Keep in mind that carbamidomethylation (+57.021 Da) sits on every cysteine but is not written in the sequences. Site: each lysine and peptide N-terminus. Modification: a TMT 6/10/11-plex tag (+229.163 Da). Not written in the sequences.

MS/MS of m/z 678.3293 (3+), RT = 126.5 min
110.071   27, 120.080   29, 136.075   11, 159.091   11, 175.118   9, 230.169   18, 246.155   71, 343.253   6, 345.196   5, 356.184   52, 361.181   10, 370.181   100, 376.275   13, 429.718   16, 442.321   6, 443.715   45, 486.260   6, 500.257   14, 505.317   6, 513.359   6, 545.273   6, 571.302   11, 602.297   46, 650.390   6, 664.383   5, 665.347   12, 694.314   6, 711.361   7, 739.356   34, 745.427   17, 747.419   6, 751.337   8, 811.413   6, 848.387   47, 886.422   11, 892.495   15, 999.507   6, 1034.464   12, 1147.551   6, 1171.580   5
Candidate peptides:
1. DEAGHFLWPGFGEN(+0.98)AR, 99%
Modifications: deamidation on N14
Calculated monoisotopic mass: 2031.9642 Da
Share of listed intensity explained: 72%
Bonds covered: 12 of 15
Protein: phosphoenolpyruvate carboxykinase (GTP) (PCK2, A0ABI7ZXR9)
Organism: Felis catus
What each peak is:
110.071   27 <immonium H>, 120.080   29 <immonium F>, 136.075   11 <unknown>, 159.091   11 <immonium W>, 175.118   9 <y1>, 230.169   18 <whole tag>, 246.155   71 <y2>, 343.253   6 <unknown>, 345.196   5 <b1>, 356.184   52 <unknown>, 361.181   10 <y3>, 370.181   100 <b5^2>, 376.275   13 <unknown>, 429.718   16 <unknown>, 442.321   6 <unknown>, 443.715   45 <b6^2>, 486.260   6 <unknown>, 500.257   14 <b7^2>, 505.317   6 <unknown>, 513.359   6 <unknown>, 545.273   6 <b3>, 571.302   11 <unknown>, 602.297   46 <b4>, 650.390   6 <unknown>, 664.383   5 <unknown>, 665.347   12 <unknown>, 694.314   6 <y6>, 711.361   7 <a5>, 739.356   34 <b5>, 745.427   17 <unknown>, 747.419   6 <unknown>, 751.337   8 <y7>, 811.413   6 <unknown>, 848.387   47 <y8>, 886.422   11 <b6>, 892.495   15 <unknown>, 999.507   6 <b7>, 1034.464   12 <y9>, 1147.551   6 <y10>, 1171.580   5 <unknown>

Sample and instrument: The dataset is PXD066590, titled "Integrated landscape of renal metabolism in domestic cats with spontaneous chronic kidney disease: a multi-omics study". This one is from Felis catus. Sample conditions: material: kidney cortex. Digestion protease: trypsin. MS used: Orbitrap Fusion Lumos.